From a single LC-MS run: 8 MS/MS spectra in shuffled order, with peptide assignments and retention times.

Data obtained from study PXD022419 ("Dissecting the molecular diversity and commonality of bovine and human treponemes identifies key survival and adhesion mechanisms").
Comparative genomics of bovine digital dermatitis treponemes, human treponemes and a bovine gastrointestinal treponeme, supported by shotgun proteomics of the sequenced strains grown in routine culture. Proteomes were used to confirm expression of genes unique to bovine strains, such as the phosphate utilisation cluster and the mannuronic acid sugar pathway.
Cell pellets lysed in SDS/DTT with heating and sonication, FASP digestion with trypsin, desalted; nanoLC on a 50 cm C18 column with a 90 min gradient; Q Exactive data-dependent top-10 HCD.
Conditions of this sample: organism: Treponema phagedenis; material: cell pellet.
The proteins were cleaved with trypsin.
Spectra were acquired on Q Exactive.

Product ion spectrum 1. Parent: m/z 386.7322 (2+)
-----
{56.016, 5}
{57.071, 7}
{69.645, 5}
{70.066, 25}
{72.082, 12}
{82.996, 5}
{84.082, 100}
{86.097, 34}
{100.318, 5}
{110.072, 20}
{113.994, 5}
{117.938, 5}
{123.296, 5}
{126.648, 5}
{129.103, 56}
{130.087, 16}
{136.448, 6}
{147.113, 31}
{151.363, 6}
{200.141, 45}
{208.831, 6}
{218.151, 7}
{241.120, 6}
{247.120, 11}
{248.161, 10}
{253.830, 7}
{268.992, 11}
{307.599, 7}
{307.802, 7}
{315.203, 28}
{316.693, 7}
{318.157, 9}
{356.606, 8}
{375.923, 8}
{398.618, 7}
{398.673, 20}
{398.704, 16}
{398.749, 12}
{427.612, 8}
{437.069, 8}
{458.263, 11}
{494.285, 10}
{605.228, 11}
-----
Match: KESIPAK - strong, 85%
Assigned peaks:
mz,ion
84.082,immonium K-NH3
129.103,y1-H2O
200.141,y2-H2O
86.097,immonium L/I
147.113,y1
315.203,y3
70.066,immonium P
130.087,y1-NH3
458.263,b4
218.151,y2
241.120,b2-NH3
Elution time: 13.9 minutes

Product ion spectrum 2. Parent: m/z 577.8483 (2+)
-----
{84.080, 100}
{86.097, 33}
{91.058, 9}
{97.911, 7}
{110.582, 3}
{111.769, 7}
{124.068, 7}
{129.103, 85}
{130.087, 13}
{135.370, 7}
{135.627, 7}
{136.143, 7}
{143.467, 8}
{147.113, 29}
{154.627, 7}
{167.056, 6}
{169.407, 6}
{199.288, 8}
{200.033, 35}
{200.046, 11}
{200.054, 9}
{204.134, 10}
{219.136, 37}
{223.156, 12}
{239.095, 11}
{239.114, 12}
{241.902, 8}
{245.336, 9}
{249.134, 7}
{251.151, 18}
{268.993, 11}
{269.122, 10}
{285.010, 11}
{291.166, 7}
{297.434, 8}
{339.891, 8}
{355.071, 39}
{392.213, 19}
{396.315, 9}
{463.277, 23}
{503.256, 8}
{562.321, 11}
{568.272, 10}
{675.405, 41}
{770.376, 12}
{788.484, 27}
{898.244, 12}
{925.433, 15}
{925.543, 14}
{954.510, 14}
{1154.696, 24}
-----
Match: KTHIIAVTSGK - very strong, 99%
Assigned peaks:
mz,ion
84.080,immonium K-NH3
129.103,y1-H2O
675.405,y7
86.097,immonium L/I
147.113,y1
788.484,y8
1154.696,precursor
463.277,y9²⁺
392.213,y4
925.543,y9
130.087,y1-NH3
562.321,y6
204.134,y2
291.166,y3
Elution time: 19.4 minutes

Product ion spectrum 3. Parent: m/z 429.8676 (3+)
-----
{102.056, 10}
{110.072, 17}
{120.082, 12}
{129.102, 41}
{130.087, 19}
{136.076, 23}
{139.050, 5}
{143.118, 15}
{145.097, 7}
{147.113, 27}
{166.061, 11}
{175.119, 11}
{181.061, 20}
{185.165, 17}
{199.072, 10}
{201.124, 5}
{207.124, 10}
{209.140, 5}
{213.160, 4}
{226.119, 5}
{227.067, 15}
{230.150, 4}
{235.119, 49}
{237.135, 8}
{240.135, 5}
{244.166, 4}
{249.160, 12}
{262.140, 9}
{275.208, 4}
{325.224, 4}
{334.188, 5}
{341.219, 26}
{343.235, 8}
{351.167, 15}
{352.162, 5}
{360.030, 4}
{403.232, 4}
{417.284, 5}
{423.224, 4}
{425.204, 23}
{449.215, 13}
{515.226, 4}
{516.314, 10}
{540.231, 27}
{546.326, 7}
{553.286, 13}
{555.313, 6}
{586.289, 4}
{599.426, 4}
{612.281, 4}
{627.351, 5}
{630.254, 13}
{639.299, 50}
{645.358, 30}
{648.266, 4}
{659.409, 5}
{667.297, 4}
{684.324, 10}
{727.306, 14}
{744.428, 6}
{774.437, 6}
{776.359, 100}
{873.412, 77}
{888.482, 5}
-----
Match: EDGLPHVDYDK - very strong, 99%
Assigned peaks:
mz,ion
776.359,y6
873.412,y7
639.299,y5
235.119,internal PH
129.102,y1-H2O
147.113,y1
540.231,y4
136.076,immonium Y
425.204,y3
130.087,y1-NH3
110.072,immonium H
227.067,b2-H2O
727.306,internal PHVDYD
449.215,internal PHVD
102.056,a1
207.124,internal PH-CO
262.140,y2
237.135,internal HV
352.162,internal HVD
209.140,internal HV-CO
334.188,internal PHV
612.281,internal PHVDY
515.226,internal HVDY
Another precursor seems to contribute: TKLPDVTANDLEAAKK, 4+, precursor 429.24. Ions: b2 230.150, y2 275.208, b3 343.235, y4 417.284, y5 546.326, b5 555.313, y6 659.409, y7 774.437, y8 888.482
Elution time: 35.9 minutes

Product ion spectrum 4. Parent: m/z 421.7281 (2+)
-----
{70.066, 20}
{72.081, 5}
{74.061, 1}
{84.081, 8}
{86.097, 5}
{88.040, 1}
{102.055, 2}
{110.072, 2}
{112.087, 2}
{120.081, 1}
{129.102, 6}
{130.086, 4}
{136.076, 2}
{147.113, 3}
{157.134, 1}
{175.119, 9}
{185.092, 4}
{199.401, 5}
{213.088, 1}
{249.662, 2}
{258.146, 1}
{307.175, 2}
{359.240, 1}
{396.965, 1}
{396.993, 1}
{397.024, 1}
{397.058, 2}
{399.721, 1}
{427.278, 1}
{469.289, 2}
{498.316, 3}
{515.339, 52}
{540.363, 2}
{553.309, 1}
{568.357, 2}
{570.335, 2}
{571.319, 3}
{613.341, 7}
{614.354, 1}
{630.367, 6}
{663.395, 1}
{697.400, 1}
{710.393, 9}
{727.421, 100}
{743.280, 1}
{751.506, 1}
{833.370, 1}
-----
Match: DPDALRR - strong, 90%
Assigned peaks:
mz,ion
727.421,y6
515.339,y4
70.066,immonium P
175.119,y1
710.393,y6-NH3
613.341,y5-NH3
630.367,y5
86.097,immonium L/I
185.092,a2
498.316,y4-NH3
307.175,y5-NH3²⁺
112.087,immonium R-NH3
249.662,y4-NH3²⁺
553.309,internal PDALR
213.088,b2
427.278,y3-NH3
88.040,a1
Elution time: 18.0 minutes

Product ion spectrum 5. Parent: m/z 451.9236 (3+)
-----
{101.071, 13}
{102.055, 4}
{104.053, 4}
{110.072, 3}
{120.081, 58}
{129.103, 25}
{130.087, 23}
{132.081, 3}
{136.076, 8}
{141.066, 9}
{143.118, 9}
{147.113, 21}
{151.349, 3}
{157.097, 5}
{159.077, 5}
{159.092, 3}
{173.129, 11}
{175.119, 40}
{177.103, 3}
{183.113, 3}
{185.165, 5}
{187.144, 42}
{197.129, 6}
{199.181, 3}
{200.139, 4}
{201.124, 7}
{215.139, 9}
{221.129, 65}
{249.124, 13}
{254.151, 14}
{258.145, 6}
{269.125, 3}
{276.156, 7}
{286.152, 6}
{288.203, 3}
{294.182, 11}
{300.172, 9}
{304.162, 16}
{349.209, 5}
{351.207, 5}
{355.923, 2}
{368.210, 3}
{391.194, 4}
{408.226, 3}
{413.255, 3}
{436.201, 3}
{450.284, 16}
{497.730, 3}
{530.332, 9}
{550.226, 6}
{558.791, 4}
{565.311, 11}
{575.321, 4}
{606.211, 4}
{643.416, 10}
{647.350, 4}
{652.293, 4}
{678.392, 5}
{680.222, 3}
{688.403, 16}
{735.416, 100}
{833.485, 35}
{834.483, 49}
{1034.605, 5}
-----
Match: TFASIVGLDFKR - very strong, 99%
Assigned peaks:
mz,ion
735.416,y6
221.129,a2
120.081,immonium F
834.483,y7
175.119,y1
129.103,internal VG-CO
450.284,y3
249.124,b2
565.311,y4
173.129,internal SI-CO
141.066,internal AS-H2O
201.124,internal SI
678.392,y5
157.097,internal VG
159.077,internal AS
1034.605,y9
368.210,y6²⁺
183.113,internal SI-H2O
Elution time: 56.1 minutes

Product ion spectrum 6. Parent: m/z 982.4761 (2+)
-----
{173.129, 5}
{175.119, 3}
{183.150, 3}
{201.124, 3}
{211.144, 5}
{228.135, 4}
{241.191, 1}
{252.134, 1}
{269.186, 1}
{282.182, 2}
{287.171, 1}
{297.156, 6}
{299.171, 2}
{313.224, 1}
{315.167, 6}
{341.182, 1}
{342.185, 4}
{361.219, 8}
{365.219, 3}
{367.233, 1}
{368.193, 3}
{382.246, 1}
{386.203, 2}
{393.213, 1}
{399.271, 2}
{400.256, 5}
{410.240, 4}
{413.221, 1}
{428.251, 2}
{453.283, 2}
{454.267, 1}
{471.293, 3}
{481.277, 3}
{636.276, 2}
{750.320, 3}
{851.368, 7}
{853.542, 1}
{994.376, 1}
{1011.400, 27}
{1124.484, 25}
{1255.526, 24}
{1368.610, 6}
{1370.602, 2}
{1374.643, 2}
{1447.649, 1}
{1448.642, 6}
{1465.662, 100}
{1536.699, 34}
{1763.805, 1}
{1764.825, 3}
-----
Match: SIGGIAPLMIC[Carbamidomethyl]TNC[Carbamidomethyl]DSVR - very strong, 99%
Assigned peaks:
mz,ion
1465.662,y12
1536.699,y13
1011.400,y8
1124.484,y9
1255.526,y10
361.219,y3
851.368,y7
297.156,b4-H2O
1368.610,y11
315.167,b4
1448.642,y12-NH3
211.144,internal PL
173.129,a2
400.256,a5
228.135,internal IGG
342.185,internal PLM
410.240,b5-H2O
183.150,internal PL-CO
750.320,y6
481.277,b6-H2O
175.119,y1
201.124,b2
428.251,b5
636.276,y5
299.171,internal GGIA
282.182,internal IAP
413.221,internal APLM
994.376,y8-NH3
1447.649,y12-H2O
287.171,a4
Elution time: 60.6 minutes

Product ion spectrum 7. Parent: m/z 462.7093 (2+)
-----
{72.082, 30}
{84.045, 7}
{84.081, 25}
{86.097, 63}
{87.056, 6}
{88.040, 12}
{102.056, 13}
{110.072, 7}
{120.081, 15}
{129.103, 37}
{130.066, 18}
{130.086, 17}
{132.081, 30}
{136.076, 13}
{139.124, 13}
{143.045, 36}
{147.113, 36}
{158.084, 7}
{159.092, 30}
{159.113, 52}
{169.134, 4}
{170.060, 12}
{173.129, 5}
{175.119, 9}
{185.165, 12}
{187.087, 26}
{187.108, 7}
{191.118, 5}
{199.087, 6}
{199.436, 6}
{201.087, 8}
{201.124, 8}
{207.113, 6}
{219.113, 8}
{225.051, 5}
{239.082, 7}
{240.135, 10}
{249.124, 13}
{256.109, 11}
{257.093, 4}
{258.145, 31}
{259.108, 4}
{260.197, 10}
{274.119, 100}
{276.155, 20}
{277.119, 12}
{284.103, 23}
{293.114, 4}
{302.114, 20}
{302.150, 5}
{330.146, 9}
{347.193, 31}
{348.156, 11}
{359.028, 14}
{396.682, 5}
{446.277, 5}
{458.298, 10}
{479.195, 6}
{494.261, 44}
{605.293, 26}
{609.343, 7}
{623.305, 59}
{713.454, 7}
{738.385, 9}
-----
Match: DWEFAEK - very strong, 99%
Assigned peaks:
mz,ion
274.119,a2
623.305,y5
494.261,y4
129.103,y1-H2O
147.113,y1
347.193,y3
258.145,y2-H2O
159.092,immonium W
605.293,y5-H2O
84.081,immonium K-NH3
284.103,b2-H2O
276.155,y2
302.114,b2
130.086,y1-NH3
120.081,immonium F
102.056,immonium E
249.124,internal EF-CO
277.119,internal EF
88.040,a1
348.156,internal EFA
330.146,internal EFA-H2O
219.113,internal FA
201.087,internal AE
84.045,immonium E-H2O
191.118,internal FA-CO
396.682,y6-NH3²⁺
259.108,internal EF-H2O
Elution time: 46.9 minutes

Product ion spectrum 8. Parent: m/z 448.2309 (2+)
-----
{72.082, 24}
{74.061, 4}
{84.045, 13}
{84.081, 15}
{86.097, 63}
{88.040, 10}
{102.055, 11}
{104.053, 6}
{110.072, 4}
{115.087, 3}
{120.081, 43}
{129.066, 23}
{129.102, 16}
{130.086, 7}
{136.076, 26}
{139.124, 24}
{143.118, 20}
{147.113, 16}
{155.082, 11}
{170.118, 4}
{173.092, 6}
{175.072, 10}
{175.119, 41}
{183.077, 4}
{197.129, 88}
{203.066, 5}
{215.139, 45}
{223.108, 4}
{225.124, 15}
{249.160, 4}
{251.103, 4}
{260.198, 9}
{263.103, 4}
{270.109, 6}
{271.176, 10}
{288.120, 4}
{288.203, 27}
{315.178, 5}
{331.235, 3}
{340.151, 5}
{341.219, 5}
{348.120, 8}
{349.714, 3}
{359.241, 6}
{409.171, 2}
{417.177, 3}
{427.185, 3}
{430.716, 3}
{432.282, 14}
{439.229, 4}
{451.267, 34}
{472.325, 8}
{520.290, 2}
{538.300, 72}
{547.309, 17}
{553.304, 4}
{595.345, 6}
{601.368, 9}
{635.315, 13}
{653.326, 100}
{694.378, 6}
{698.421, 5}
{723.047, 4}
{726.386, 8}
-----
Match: EIDSYIR - strong, 90% / EIDSYLR - very weak, 5%
The I/L forms fit the peaks equally well.
Assigned peaks for the leading candidate:
mz,ion
653.326,y5
538.300,y4
86.097,immonium L/I
215.139,a2
175.119,y1
451.267,y3
288.203,y2
136.076,immonium Y
225.124,b2-H2O
84.045,immonium E-H2O
635.315,y5-H2O
102.055,a1
175.072,internal DS-CO
271.176,y2-NH3
88.040,immonium D
203.066,internal DS
340.151,b3-H2O
439.229,precursor-H2O²⁺
251.103,internal SY
223.108,internal SY-CO
427.185,b4-H2O
520.290,y4-H2O
Elution time: 36.8 minutes